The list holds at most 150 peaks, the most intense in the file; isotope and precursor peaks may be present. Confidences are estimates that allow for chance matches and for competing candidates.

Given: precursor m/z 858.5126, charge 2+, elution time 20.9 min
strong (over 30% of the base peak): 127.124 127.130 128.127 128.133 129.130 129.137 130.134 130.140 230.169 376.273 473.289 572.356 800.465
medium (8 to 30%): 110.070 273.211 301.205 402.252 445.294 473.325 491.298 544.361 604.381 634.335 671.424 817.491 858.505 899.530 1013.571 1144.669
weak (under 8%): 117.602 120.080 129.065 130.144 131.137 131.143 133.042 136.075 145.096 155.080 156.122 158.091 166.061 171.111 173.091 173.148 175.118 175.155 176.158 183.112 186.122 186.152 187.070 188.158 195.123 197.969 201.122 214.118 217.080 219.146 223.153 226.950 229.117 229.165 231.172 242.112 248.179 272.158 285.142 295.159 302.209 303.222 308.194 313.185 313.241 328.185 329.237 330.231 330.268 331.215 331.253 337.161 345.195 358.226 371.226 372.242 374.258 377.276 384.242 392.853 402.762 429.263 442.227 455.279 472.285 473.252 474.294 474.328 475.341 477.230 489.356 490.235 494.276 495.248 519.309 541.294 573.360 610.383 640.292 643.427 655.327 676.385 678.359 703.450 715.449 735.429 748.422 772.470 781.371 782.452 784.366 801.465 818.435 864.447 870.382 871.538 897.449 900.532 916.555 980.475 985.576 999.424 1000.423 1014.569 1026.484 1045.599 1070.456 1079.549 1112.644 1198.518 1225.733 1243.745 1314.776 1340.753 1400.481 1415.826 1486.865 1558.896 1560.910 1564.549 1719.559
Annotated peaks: 376.273 -> y1 +K[+229.1629] | 491.298 -> y2 +D | 604.381 -> y3 +L | 703.450 -> y4 +V | 817.491 -> y5 +N | 916.555 -> y6 +V | 1045.599 -> y7 +E | 1144.669 -> y8 +V | 1243.745 -> y9 +V | 1314.776 -> y10 +A | 1415.826 -> y11 +T | 301.205 -> b1 +[+229.1629]-A | 402.252 -> b2 +T | 473.289 -> b3 +A | 572.356 -> b4 +V | 671.424 -> b5 +V | 800.465 -> b6 +E | 899.530 -> b7 +V | 1013.571 -> b8 +N | 1112.644 -> b9 +V | 1225.733 -> b10 +L | 1340.753 -> b11 +D | 384.242 -> b2-H2O | 455.279 -> b3-H2O | 782.452 -> b6-H2O | 273.211 -> a1 | 374.258 -> a2 | 445.294 -> a3 | 544.361 -> a4 | 643.427 -> a5 | 772.470 -> a6 | 871.538 -> a7 | 985.576 -> a8 | 145.096 -> int(TA-CO) | 155.080 -> int(TA-H2O) | 171.111 -> int(AV) | 173.091 -> int(TA) | 186.122 -> int(VN-CO) | 201.122 -> int(VE-CO) | 214.118 -> int(VN) | 229.117 -> int(VE) | 272.158 -> int(TAV) | 313.185 -> int(VNV) | 328.185 -> int(VVE) | 371.226 -> int(TAVV) | 442.227 -> int(VEVN) | 230.169 -> tag ion | 127.124 -> tag reporter | 127.130 -> tag reporter | 128.127 -> tag reporter | 128.133 -> tag reporter | 129.130 -> tag reporter | 129.137 -> tag reporter | 130.134 -> tag reporter | 130.140 -> tag reporter | 130.144 -> tag reporter | 131.137 -> tag reporter | 131.143 -> tag reporter | 231.172 -> tag ion 13C | 302.209 -> b1 13C | 377.276 -> y1 13C | 474.294 -> b3 13C | 573.360 -> b4 13C | 801.465 -> b6 13C | 900.532 -> b7 13C | 1014.569 -> b8 13C
Peptide candidates:
* [+229.1629]-ATAVVEVNVLDK[+229.1629], probability 0.99
Theoretical neutral mass: 1715.0235 Da
Mass error: -7.5 ppm
Bond coverage: 11 of 11
Order not shown by the fragments: none

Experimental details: Proteolytic enzyme: trypsin. Tandem mass spectra were obtained by HCD.